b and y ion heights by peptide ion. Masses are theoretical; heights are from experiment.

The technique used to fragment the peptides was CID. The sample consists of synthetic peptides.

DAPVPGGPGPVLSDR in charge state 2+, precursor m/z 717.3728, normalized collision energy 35
284.124	6	b3
290.146	1	y2
372.206	1	y7++
377.178	3	y3
383.193	18	b4
420.732	1	y8++
449.243	1	y9++
477.754	1	y10++
480.245	1	b5
490.262	2	y4
526.280	99	y11++
537.267	1	b6
589.330	1	y5
594.288	4	b7
624.341	51	y13++
659.859	3	y14++
686.383	1	y6
691.341	1	b8
743.405	1	y7
748.362	1	b9
840.457	8	y8
897.479	3	y9
944.484	2	b11
954.500	3	y10
1051.553	100	y11
1057.568	2	b12
1144.600	1	b13
1150.621	1	y12
1247.674	1	y13
1259.627	1	b14

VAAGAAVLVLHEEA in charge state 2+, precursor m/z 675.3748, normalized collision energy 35
219.098	2	y2
242.150	1	b3
299.171	1	b4
348.140	3	y3
370.208	4	b5
441.246	6	b6
455.256	1	y8++
485.199	13	y4
501.808	7	b11++
526.293	2	y10++
540.314	11	b7
566.330	10	b12++
590.322	5	y12++
598.283	12	y5
625.841	7	y13++
630.851	100	b13++
653.398	32	b8
697.352	15	y6
752.466	10	b9
810.436	13	y7
865.551	16	b10
909.504	8	y8
980.541	7	y9
1002.609	12	b11
1051.578	1	y10
1108.600	2	y11
1131.652	7	b12
1179.637	2	y12
1250.674	1	y13
1260.695	1	b13

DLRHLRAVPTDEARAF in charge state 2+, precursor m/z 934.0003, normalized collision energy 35
385.219	1	b3
393.224	1	y3
464.262	16	y4
481.288	1	b8++
503.254	1	y9++
522.278	1	b4
580.338	3	b10++
593.304	59	y5
635.362	1	b5
637.852	5	b11++
673.365	2	y12++
702.373	1	b12++
708.331	2	y6
737.892	2	b13++
741.894	5	y13++
791.464	3	b6
809.379	1	y7
815.942	5	b14++
819.945	4	y14++
851.461	9	b15++
862.501	1	b7
876.487	100	y15++
906.432	8	y8
961.569	3	b8
1005.500	2	y9
1058.622	2	b9
1076.537	7	y10
1159.669	8	b10
1232.638	4	y11
1274.696	37	b11
1345.722	1	y12
1403.739	2	b12
1474.776	1	b13
1482.781	2	y13

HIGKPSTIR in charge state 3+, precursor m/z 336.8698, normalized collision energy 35
126.079	1	b2++
154.589	1	b3++
175.119	12	y1
195.129	1	y3++
218.637	6	b4++
238.645	1	y4++
251.150	35	b2
267.163	24	b5++
287.171	87	y5++
288.203	7	y2
308.172	13	b3
310.679	9	b6++
351.219	4	y6++
379.730	32	y7++
389.251	25	y3
417.745	22	b8++
436.267	100	b4
436.272	100	y8++
476.283	54	y4
533.319	1	b5
573.336	43	y5
620.352	1	b6
701.430	1	y6
721.399	1	b7
758.452	1	y7

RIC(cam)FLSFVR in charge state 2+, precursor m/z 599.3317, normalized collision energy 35
175.119	13	y1
270.192	3	b2
274.187	2	y2
289.149	3	b4++
311.190	2	y5++
389.207	3	b6++
421.256	7	y3
430.223	3	b3
462.742	6	b7++
464.739	31	y7++
508.288	8	y4
512.276	11	b8++
521.281	20	y8++
577.292	100	b4
621.372	7	y5
690.376	7	b5
768.440	12	y6
777.408	11	b6
924.476	16	b7
928.471	10	y7
1023.544	23	b8
1041.555	9	y8

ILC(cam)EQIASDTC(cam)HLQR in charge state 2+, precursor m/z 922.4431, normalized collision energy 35
303.178	8	y2
387.206	9	b3
416.262	23	y3
465.217	9	y7++
508.733	10	y8++
516.249	2	b4
544.251	13	y9++
553.320	31	y4
600.793	7	y10++
644.307	27	b5
664.822	10	y11++
713.351	19	y5
729.344	2	y12++
757.391	43	b6
771.358	15	b13++
809.359	24	y13++
814.399	41	y6
828.428	19	b7
835.387	3	b14++
865.901	20	y14++
915.460	22	b8
929.426	21	y7
1016.458	54	y8
1030.487	9	b9
1087.495	100	y9
1131.535	9	b10
1200.579	28	y10
1291.566	3	b11
1328.638	8	y11
1428.625	18	b12
1457.680	11	y12
1541.709	8	b13
1617.711	2	y13
1669.767	17	b14

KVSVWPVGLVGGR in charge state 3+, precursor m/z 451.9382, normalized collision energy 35
158.105	1	b3++
175.119	2	y1
194.619	6	y4++
207.639	1	b4++
228.171	1	b2
232.140	7	y2
251.161	4	y5++
279.672	10	y6++
289.162	90	y3
300.679	2	b5++
315.203	1	b3
329.206	1	y7++
349.205	37	b6++
377.732	23	y8++
388.230	50	y4
398.739	39	b7++
414.271	24	b4
427.250	9	b8++
470.772	7	y9++
483.792	42	b9++
501.314	7	y5
520.306	4	y10++
533.326	100	b10++
558.336	60	y6
561.837	9	b11++
563.822	2	y11++
590.348	1	b12++
600.350	13	b5
613.356	2	y12++
657.404	4	y7
697.403	1	b6
754.457	2	y8
796.472	11	b7
853.493	5	b8
966.577	10	b9

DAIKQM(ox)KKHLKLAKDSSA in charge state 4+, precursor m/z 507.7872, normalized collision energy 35
177.087	2	y2
187.071	10	b2
254.124	1	y5++
264.119	1	y3
277.818	1	b7+++
300.155	2	b3
346.185	14	y7++
352.176	1	b6++
357.205	1	y10+++
366.203	1	b9+++
379.146	3	y4
399.903	1	y11+++
403.897	4	b10+++
410.232	11	y8++
416.223	2	b7++
428.250	3	b4
442.602	4	y12+++
446.596	59	b11+++
466.774	19	y9++
480.271	13	b8++
484.290	40	b12+++
507.241	1	y5
534.299	6	y14+++
535.304	13	y10++
548.800	5	b9++
550.668	7	b14+++
556.309	8	b5
576.998	100	y15+++
578.278	45	y6
589.010	10	b15+++
599.351	10	y11++
605.342	24	b10++
618.021	18	b16+++
638.372	11	y17+++
647.031	54	b17+++
663.399	4	y12++
669.390	33	b11++
691.362	65	y7
703.344	2	b6
725.932	1	b12++
736.916	2	y13++
761.450	2	b13++
800.946	4	y14++
819.457	4	y8
825.498	1	b14++
831.439	2	b7
864.993	1	y15++
883.011	1	b15++
926.527	1	b16++
932.541	1	y9
959.534	2	b8
1069.600	1	y10
1472.825	1	y13